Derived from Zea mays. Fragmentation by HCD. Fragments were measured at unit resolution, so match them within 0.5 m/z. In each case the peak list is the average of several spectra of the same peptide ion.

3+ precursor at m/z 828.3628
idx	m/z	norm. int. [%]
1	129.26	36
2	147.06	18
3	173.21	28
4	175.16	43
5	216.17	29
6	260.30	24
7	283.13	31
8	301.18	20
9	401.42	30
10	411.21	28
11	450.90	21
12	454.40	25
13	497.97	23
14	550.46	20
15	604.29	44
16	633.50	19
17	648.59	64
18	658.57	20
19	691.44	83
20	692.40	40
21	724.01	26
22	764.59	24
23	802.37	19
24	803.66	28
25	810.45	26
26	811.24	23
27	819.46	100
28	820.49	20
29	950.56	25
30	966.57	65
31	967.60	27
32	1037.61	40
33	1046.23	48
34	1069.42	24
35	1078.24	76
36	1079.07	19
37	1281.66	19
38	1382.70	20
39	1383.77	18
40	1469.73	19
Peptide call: AGSIGQM(+15.99)SEHSTDEAFQSSNLDR
How sure: 99%
Mods: oxidation on M7
Formula: C99H155N31O42S
Monoisotopic mass: 2482.0667 Da
Matched intensity: 57%
Cleavages seen: 12 of 22
Identified fragments: 175.16 is y1; 604.29 is y5; 691.44 is y6; 819.46 is y7; 966.57 is y8; 1037.61 is y9; 1281.66 is y11; 1382.70 is y12; 1469.73 is y13; 1078.24 is y19++; 129.26 is b2; 216.17 is b3; 724.01 is b14++; 802.37 is y7-NH3; 301.18 is a4; 692.40 is y6 M+1; 820.49 is y7 M+1; 967.60 is y8 M+1; 1383.77 is y12 M+1